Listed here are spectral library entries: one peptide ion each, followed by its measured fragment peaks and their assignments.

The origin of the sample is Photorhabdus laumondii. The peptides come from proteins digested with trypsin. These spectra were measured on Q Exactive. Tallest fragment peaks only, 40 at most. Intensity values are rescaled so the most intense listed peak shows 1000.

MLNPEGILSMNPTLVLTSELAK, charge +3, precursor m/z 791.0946
171.113; 172 = GI internal
181.097; 215 = PT-H2O internal
199.108; 169 = PT internal
201.124; 166 = y2-NH3+
212.103; 121 = NP internal
217.137; 741 = a2+
218.150; 120 = y2+
245.132; 493 = b2+
246.091; 125 = MN internal
284.125; 171 = PEG internal
294.182; 112
328.188; 126
331.235; 147 = y3+
359.175; 466 = b3+
369.214; 147
397.209; 206 = PEGI internal
428.288; 236
510.294; 147 = PEGIL internal
547.310; 281 = y5+
579.315; 144
586.352; 252 = y11++
624.337; 119
642.289; 140 = b6+
648.357; 663 = y6+
738.346; 140 = b7-NH3+
755.376; 440 = b7+
761.441; 1000 = y7+
842.397; 168
860.510; 930 = y8+
868.461; 209 = b8+
937.483; 127 = b9-H2O+
955.484; 141
956.476; 149
973.596; 521 = y9+
1007.550; 194
1074.645; 231 = y10+
1153.689; 171 = y11-H2O+
1171.696; 892 = y11+
1200.578; 142 = b11+
1285.741; 151 = y12+
Confidence: firm, 99%